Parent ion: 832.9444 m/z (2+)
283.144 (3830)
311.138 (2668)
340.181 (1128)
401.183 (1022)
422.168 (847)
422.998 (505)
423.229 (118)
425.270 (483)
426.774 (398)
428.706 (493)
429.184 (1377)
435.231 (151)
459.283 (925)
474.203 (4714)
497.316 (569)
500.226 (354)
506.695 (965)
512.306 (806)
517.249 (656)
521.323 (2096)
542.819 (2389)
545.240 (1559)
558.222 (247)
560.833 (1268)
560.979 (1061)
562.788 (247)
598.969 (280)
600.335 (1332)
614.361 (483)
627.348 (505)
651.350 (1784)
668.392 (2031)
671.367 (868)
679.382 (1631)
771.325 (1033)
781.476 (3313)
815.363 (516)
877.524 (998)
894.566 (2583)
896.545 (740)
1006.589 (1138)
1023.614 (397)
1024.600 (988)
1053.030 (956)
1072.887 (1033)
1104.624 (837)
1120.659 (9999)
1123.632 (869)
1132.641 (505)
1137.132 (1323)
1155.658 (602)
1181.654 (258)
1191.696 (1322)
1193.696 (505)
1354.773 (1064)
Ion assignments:
m/z 521.323: y4
m/z 668.392: y5
m/z 781.476: y6
m/z 894.566: y7
m/z 1023.614: y8
m/z 512.306: y8++
m/z 1120.659: y9
m/z 560.833: y9++
m/z 1191.696: y10
m/z 1354.773: y11
m/z 311.138: b2
m/z 474.203: b3
m/z 545.240: b4
m/z 877.524: y7-NH3
m/z 1006.589: y8-NH3
m/z 283.144: a2
m/z 517.249: a4
Peptide call: YFYAPELLFFAKR - 99%
Error: -1.2 ppm
Intensity explained: 57%
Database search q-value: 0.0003
Protein match: Albumin (ALB, P02768)
Residues: 172-184
Cleavage: one end was not made by the enzyme
Residues whose order the peaks leave open: Y1-F2, F10-R13

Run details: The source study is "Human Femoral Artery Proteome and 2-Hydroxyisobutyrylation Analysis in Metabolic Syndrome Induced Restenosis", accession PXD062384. Source species: Homo sapiens. For digestion, trypsin was used. Instrument for these spectra: timsTOF Pro. Note that fragments of known charge are reported as if singly charged.